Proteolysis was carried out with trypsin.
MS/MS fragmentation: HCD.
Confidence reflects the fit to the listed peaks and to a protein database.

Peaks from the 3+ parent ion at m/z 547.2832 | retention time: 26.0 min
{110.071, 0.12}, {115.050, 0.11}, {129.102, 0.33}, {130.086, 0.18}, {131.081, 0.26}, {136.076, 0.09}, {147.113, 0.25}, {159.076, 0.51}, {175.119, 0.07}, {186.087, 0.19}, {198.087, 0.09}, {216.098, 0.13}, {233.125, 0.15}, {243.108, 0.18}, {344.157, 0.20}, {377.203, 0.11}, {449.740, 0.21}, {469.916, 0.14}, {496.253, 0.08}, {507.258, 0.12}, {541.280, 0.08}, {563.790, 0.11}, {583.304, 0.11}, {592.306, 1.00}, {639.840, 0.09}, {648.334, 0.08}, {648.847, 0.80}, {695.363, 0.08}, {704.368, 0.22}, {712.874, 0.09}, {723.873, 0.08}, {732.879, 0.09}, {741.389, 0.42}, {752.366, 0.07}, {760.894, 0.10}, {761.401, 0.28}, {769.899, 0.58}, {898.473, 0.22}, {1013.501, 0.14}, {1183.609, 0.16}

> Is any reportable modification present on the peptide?
The answer is no.

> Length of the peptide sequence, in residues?
15 residues in total.

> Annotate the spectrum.
ion	m/z
y1	147.11
y3	377.20
y5	648.33
y7	898.47
y7++	449.74
y8	1013.50
y8++	507.26
y9++	563.79
y10	1183.61
y10++	592.31
y11++	648.85
y12++	712.87
y13++	741.39
y14++	769.90
b2	159.08
b3	216.10
b4	344.16
y1-H2O	129.10
y1-NH3	130.09
y10-H2O++	583.30
y11-H2O++	639.84
y12-NH3++	704.37
y13-NH3++	732.88
y14-H2O++	760.89
b3-H2O	198.09
b6-H2O	496.25
a2	131.08
p-H2O+++	541.28
internal GG	115.05
internal GQ	186.09
internal GGQ	243.11
immonium H	110.07

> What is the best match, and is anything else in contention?
TGGQLGLDHLRDTEK (prob. 0.99)